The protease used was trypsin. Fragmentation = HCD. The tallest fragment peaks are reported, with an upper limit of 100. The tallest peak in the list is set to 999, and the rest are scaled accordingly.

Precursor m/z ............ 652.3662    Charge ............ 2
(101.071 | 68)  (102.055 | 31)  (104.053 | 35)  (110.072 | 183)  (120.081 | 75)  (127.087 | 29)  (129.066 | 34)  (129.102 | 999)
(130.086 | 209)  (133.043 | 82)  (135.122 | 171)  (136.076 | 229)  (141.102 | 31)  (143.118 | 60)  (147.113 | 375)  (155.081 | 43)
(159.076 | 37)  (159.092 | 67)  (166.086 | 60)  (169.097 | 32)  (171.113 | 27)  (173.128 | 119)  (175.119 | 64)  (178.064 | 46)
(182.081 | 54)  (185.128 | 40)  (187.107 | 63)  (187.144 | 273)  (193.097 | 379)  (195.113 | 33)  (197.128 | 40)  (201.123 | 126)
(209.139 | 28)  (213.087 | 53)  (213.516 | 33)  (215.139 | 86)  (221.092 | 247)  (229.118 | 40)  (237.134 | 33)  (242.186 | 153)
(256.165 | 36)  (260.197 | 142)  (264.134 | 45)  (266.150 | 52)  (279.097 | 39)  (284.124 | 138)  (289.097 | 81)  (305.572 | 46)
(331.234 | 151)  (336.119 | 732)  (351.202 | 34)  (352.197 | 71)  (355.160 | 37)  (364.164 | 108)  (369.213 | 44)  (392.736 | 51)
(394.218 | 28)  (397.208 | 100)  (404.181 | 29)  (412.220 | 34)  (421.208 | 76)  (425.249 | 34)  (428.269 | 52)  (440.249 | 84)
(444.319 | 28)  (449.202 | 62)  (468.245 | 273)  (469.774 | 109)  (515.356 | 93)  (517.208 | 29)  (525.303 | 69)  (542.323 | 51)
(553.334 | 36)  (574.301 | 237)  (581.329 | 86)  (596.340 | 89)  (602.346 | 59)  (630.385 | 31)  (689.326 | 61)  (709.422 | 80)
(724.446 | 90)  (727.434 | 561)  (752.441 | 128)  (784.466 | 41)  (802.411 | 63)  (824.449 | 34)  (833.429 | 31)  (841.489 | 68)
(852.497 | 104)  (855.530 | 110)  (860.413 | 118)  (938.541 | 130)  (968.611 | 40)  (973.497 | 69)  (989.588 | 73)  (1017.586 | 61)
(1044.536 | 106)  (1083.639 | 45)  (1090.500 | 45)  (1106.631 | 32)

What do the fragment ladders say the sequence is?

The 2+ precursor ion, m/z 652.3662, has neutral mass 1302.718 Da.

Reading the y ions from the C-terminus, with water plus a proton (19.018) as the start:
y1 147.113: +128.095 = K
y2 260.197: +113.084 = L/I
y3 331.234: +71.037 = A
y4 444.319: +113.085 = L/I
y5 515.356: +71.037 = A
y6 630.385: +115.029 = D
y7 727.434: +97.049 = P
y8 855.530: +128.096 = K
y9 968.611: +113.081 = L/I
y10 1083.639: +115.028 = D
What is left from the last y ion to MH+: 220.09 = possibly G + Y

b ladder, starting at 1.007 for a proton, read from the N-terminus:
b2 221.092: +220.085 = possibly G + Y
b3 336.119: +115.027 = D
b4 449.202: +113.083 = L/I
b 860.413: +411.211 = unidentified residues
b 973.497: +113.084 = L/I
b 1044.536: +71.039 = A
Taking water and the last b ion from MH+ leaves 241.18 = possibly K + L/I

Reading, N- to C-terminus: {220.085}DLKPDALALK (unresolved stretches are given as masses). Any L could be I.

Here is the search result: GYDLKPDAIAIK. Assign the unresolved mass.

- GY: calculated 220.085, observed 220.085
Calculated mass 1302.718 Da; observed 1302.718 Da.

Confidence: 0.99
Explained peaks: 129.102 (y(1)-H2O); 130.086 (y(1)-NH3); 136.076 (imm(Y)); 147.113 (y(1)); 193.097 (a(2)); 221.092 (b(2)); 242.186 (y(2)-H2O); 256.165 (int AIA); 260.197 (y(2)); 284.124 (int PDA); 331.234 (y(3)); 336.119 (b(3)); 397.208 (int PDAI); 412.220 (int KPDA); 421.208 (a(4)); 428.269 (y(8)^2); 444.319 (y(4)); 449.202 (b(4)); 468.245 (int PDAIA); 515.356 (y(5)); 542.323 (y(10)^2); 581.329 (int PDAIAI); 630.385 (y(6)); 709.422 (y(7)-H2O); 727.434 (y(7)); 855.530 (y(8)); 860.413 (b(8)); 968.611 (y(9)); 973.497 (b(9)); 1044.536 (b(10)); 1083.639 (y(10))